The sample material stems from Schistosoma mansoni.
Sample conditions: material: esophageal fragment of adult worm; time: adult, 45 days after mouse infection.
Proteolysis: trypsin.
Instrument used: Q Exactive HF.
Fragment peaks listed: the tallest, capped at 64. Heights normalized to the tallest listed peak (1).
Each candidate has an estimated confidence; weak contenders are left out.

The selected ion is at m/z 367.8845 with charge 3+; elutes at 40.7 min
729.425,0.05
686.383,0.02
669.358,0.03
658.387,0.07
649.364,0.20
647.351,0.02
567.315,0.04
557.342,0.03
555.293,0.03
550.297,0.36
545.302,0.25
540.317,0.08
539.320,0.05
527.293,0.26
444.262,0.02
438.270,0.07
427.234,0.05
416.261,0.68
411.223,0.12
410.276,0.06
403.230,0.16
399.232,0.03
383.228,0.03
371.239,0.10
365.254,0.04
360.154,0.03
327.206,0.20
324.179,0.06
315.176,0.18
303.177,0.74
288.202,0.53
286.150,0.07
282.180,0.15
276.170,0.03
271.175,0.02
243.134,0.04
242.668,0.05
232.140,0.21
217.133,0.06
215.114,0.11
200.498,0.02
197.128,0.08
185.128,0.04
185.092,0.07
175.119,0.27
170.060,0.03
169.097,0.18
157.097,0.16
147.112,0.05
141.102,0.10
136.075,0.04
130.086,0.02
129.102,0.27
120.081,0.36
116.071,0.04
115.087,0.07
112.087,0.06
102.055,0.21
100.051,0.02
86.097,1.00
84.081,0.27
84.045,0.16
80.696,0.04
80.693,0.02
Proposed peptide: FKPALELAGR (confidence 98%)
PTMs: none
Monoisotopic mass: 1100.6342 Da
Precursor error: -2.3 ppm
Matched intensity: 64%
Cleavages seen: 8 of 9
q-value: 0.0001
Neutral mass: 1100.632 Da
Order not shown by the fragments: F1-K2
Fragment annotation:
imm E-H2O: 84.045
imm K-NH3: 84.081
imm L/I: 86.097
imm E: 102.055
imm R-NH3: 112.087
imm F: 120.081
int(PA-CO): 141.102
int(PA): 169.097
y1: 175.119
int(AL): 185.128
y2-NH3: 215.114
y2: 232.140
int(LE): 243.134
b2: 276.170
int(PAL): 282.180
y3-NH3: 286.150
y3: 303.177
y4-NH3: 399.232
int(KPAL): 410.276
int(PALE): 411.223
y4: 416.261
b4-NH3: 427.234
b4: 444.262
y5-H2O: 527.293
b5-NH3: 540.317
y5: 545.302
b5: 557.342
y6: 658.387
b6-NH3: 669.358
b6: 686.383
y7: 729.425